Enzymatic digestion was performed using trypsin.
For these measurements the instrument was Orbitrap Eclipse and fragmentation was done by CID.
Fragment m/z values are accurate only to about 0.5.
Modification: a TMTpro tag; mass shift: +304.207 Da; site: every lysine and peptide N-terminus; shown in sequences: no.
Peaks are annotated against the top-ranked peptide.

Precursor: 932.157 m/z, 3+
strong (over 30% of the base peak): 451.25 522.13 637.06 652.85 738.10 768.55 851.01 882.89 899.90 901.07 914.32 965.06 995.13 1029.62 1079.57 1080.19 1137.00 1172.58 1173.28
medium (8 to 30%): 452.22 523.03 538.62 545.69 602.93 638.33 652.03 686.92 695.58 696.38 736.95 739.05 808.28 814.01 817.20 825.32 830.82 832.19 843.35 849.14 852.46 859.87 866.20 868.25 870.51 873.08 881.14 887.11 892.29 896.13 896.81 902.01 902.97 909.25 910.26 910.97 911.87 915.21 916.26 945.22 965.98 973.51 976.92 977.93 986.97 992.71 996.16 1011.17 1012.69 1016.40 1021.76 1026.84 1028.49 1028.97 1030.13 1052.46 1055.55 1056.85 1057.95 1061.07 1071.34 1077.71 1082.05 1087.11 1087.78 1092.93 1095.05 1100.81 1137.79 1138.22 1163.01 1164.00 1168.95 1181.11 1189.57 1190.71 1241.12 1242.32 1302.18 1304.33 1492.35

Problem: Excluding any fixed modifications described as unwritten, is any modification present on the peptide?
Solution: No, nothing to report.

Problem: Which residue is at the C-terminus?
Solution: It is lysine (K).

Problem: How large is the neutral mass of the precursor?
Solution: Using (m/z − 1.00728) × 3, the mass is 2793.449 Da.

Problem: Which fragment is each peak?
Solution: 451.25: y(1), 452.22: y(1)+i, 522.13: y(2), 523.03: y(2)+i, 545.69: b(7)²⁺, 637.06: y(3), 652.03: b(9)²⁺, 695.58: b(10)²⁺, 738.10: y(4), 739.05: y(4)+i, 851.01: b(12)²⁺, 866.20: y(5), 910.26: y(13)²⁺, 965.06: b(14)²⁺, 995.13: y(6), 996.16: y(6)+i, 1028.97: b(15)²⁺, 1079.57: b(16)²⁺, 1137.00: b(17)²⁺, 1172.58: b(18)²⁺

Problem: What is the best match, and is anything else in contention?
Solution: HYLGLSDNVSYFVEQTDAK, 0.99